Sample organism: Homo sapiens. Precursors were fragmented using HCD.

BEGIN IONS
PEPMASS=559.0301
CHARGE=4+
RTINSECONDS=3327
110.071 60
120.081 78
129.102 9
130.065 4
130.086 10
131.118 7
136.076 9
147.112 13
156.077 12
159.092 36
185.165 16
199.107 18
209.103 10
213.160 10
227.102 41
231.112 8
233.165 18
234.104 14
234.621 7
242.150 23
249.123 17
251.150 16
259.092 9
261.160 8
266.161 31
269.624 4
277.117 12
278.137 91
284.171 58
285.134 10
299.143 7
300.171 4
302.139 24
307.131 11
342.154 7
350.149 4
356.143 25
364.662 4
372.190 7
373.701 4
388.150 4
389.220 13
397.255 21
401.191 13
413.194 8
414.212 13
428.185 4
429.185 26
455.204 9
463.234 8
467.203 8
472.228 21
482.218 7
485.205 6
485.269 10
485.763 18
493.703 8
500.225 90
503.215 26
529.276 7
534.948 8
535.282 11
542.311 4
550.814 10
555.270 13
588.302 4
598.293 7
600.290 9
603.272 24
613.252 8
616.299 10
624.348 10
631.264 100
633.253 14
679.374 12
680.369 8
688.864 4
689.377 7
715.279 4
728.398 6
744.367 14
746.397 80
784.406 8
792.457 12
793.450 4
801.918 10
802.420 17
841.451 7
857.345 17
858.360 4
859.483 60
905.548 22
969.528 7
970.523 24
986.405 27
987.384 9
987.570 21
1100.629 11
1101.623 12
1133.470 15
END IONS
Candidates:
1. SGFHAMPEEFLQLWYLHK | 99%
Mods: none | Calculated mass: 2232.0826 Da | Share of listed intensity explained: 73% | Bond coverage: 12 of 17 | Protein: Alpha-N-acetylneuraminide alpha-2,8-sialyltransferase (ST8SIA1, Q92185) | Position in protein: 319-336 | Taxon: Homo sapiens
Peak identities: 147.11 [y1], 284.17 [y2], 397.26 [y3], 746.40 [y5], 373.70 [y5^2+], 859.48 [y6], 1100.63 [y8], 550.81 [y8^2+], 624.35 [y9^2+], 688.86 [y10^2+], 801.92 [y12^2+], 534.95 [y12^3+], 429.19 [b4], 500.23 [b5], 631.26 [b6], 364.66 [b7^2+], 986.41 [b9], 493.70 [b9^2+], 1133.47 [b10], 129.10 [y1-18], 130.09 [y1-17], 266.16 [y2-18], 542.31 [y4-18], 970.52 [y7-17], 485.76 [y7-17^2+], 482.22 [b5-18], 613.25 [b6-18], 307.13 [b6-18^2+], 401.19 [a4], 472.23 [a5], 603.27 [a6], 199.11 [internal PE-28], 209.10 [internal HA], 227.10 [internal PE], 233.17 [internal FL-28], 242.15 [internal LQ], 249.12 [internal EF-28], 251.15 [internal LH], 259.09 [internal EE], 261.16 [internal FL], 277.12 [internal EF], 285.13 [internal FH], 300.17 [internal LW], 342.15 [internal GFH], 350.15 [internal WY], 356.14 [internal PEE], 389.22 [internal FLQ], 413.19 [internal GFHA], 414.21 [internal YLH], 463.23 [internal LWY], 503.22 [internal PEEF], 600.29 [internal WYLH], 616.30 [internal PEEFL], 110.07 [H immonium], 120.08 [F immonium], 136.08 [Y immonium], 159.09 [W immonium], 535.28 [y12^3+ iso1], 802.42 [y12^2+ iso1], 1101.62 [y8 iso1]